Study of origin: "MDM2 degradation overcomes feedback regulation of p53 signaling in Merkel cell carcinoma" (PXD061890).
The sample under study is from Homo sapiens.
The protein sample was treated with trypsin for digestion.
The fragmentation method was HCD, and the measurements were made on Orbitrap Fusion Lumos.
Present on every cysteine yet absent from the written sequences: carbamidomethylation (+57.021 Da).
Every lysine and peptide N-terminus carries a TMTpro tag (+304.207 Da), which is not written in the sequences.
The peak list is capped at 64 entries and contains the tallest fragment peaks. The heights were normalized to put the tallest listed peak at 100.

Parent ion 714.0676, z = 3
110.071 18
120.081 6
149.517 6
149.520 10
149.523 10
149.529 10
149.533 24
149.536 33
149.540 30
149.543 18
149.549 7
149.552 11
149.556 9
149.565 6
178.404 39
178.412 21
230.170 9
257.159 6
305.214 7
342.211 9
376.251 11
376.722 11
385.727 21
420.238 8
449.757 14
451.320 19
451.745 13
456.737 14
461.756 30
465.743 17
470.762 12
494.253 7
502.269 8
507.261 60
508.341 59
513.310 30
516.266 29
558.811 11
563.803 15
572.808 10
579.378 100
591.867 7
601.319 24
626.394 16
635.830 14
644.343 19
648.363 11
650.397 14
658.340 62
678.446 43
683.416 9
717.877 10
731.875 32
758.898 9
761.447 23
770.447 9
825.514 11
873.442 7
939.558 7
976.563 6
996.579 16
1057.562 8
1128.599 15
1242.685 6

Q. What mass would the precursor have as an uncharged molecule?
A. With 1.00728 as the proton mass, (m/z − 1.00728) × 3 = 2139.181 Da.

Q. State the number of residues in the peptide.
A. The peptide has 15 residues.

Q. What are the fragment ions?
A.
* 579.38 = y3
* 658.34 = b10 2+
* 507.26 = b7-H2O 2+
* 508.34 = y2
* 678.45 = y4
* 731.88 = b11 2+
* 513.31 = b2
* 516.27 = b7 2+
* 601.32 = b9 2+
* 385.73 = b5 2+
* 451.32 = y1
* 110.07 = immonium H
* 465.74 = b6 2+
* 996.58 = y7
* 626.39 = b3
* 563.80 = b8-H2O 2+
* 456.74 = b6-H2O 2+
* 376.25 = b1
* 825.51 = y5
* 376.72 = b5-H2O 2+
* 572.81 = b8 2+
* 683.42 = b4
* 770.45 = b5
* 342.21 = b4 2+
* 939.56 = y6
* 305.21 = whole tag
* 257.16 = b2 2+
* 120.08 = immonium F

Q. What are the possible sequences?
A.
1) AHLGSCTLGNFVAGK: secure
Probable co-eluting peptide: GNTALHIAALAGQDEVVR/3 at m/z 713.73, with b4 648.36, b5 761.45, y8 873.44, y10 1057.56, y11 1128.60